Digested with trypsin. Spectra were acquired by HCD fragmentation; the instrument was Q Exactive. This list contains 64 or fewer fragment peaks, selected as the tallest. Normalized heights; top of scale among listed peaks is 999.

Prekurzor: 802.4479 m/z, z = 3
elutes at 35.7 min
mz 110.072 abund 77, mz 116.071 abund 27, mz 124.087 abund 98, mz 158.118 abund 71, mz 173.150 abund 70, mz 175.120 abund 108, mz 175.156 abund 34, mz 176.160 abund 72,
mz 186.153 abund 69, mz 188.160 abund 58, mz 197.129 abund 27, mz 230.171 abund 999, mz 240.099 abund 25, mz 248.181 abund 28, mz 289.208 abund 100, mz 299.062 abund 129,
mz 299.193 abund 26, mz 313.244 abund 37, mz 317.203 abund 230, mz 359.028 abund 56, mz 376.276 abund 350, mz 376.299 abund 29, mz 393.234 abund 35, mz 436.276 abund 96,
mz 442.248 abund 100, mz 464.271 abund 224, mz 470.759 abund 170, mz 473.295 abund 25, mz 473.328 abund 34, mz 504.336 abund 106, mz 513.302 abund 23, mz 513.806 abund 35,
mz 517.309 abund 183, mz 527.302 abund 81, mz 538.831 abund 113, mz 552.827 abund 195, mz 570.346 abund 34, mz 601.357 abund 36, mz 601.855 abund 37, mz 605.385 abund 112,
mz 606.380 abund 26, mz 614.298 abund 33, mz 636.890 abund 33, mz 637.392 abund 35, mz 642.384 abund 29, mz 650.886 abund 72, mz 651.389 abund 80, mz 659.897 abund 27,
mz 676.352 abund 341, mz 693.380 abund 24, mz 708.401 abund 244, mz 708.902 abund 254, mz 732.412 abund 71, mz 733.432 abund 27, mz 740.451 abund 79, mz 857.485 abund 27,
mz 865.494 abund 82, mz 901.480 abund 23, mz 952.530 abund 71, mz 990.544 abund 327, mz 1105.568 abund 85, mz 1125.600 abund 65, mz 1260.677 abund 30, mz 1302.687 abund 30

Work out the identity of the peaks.
197.129: internal PV
230.171: cleaved tag
289.208: a1
317.203: b1
376.276: y1
436.276: a2
464.271: b2
473.295: internal DK[+229.1629]
504.336: y2
517.309: b5²⁺
552.827: b6²⁺
570.346: internal PDK[+229.1629]
601.357: b7²⁺
601.855: b7²⁺ isotope
605.385: y3
650.886: b8²⁺
651.389: b8²⁺ isotope
676.352: b4
708.401: b9²⁺
708.902: b9²⁺ isotope
865.494: y12²⁺
990.544: y7
1105.568: y8

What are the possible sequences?
[+229.1629]-SFPDK[+229.1629]APVN[+0.9840]GAEQTQK[+229.1629]
Confidence: 99%